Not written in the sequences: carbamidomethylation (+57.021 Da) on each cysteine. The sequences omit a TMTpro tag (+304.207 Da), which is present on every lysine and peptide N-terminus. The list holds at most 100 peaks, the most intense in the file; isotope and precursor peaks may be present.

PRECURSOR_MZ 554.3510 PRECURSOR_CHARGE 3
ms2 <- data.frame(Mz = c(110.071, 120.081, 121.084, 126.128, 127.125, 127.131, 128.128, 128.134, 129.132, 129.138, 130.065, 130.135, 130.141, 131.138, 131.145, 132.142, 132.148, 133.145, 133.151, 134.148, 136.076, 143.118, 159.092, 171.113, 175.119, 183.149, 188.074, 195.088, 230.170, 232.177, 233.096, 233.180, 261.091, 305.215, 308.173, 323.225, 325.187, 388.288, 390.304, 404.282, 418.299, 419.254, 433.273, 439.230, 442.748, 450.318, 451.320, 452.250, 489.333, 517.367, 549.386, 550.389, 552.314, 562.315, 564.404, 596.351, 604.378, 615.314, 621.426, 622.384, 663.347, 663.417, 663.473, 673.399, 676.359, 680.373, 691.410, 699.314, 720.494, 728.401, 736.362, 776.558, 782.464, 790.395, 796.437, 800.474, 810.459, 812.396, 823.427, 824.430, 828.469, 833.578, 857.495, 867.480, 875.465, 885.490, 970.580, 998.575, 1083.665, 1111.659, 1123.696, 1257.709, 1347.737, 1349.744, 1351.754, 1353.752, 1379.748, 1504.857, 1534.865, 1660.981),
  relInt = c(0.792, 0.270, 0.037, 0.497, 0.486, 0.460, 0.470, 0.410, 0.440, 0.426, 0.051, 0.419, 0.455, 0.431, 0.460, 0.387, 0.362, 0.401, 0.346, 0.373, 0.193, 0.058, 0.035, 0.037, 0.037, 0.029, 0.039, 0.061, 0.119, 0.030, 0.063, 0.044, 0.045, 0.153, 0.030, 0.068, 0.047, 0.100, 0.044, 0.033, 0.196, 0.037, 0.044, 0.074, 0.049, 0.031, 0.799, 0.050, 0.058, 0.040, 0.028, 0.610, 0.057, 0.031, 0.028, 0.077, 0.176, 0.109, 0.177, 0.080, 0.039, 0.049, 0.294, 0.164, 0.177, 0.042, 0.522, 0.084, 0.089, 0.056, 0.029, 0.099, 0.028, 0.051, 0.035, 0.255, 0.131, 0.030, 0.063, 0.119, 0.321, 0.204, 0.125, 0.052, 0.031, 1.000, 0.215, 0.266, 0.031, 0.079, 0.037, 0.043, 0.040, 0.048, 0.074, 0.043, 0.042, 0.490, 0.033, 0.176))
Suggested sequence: IWSHGLLVK
Assignment confidence: almost certain
Modified residues: only the fixed ones
Elemental formula: C67[13C]14H131N15[15N]4O17
Precursor error: -0.6 ppm
Backbone bonds with an ion: 8 of 8
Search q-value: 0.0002
Order not shown by the fragments: none
Identified fragments:
110.071 imm. H
126.128 reporter ion
127.125 reporter ion
127.131 reporter ion
128.128 reporter ion
128.134 reporter ion
129.132 reporter ion
129.138 reporter ion
130.135 reporter ion
130.141 reporter ion
131.138 reporter ion
131.145 reporter ion
132.142 reporter ion
132.148 reporter ion
133.145 reporter ion
133.151 reporter ion
134.148 reporter ion
143.118 int GL-CO
159.092 imm. W
171.113 int GL
195.088 int HG
305.215 intact tag
308.173 int HGL
390.304 a1
418.299 b1
451.320 y1
550.389 y2
604.378 b2
622.384 y8^2
663.417 a3
663.473 y3
673.399 b3-H2O
691.410 b3
776.558 y4
800.474 a4
810.459 b4-H2O
828.469 b4
833.578 y5
857.495 a5
867.480 b5-H2O
885.490 b5
970.580 a6
998.575 b6
1083.665 a7
1111.659 b7

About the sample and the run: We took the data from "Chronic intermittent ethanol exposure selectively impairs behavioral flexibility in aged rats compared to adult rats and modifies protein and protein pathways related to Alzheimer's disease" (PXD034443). Taxonomy: Rattus norvegicus. Sample details: material: hippocampus; time: young adult (8 weeks old at start); tmt mix: ethanol gavage and water gavage rats; fraction: 1. Protease: trypsin. Acquisition instrument: Q Exactive HF.